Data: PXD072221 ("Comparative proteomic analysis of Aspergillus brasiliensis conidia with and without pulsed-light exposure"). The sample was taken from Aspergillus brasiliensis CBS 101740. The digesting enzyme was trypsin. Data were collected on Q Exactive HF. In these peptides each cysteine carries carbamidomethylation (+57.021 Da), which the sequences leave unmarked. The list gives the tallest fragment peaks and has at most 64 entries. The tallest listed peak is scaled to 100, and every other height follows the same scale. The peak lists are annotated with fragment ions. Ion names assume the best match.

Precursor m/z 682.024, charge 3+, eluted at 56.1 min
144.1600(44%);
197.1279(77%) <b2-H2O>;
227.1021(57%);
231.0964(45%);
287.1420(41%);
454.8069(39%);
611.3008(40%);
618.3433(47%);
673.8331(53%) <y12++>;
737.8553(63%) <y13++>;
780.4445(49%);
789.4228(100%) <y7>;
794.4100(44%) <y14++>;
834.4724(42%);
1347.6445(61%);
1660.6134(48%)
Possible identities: {"ITELLQDEDVVGNLRSDK": "60%"}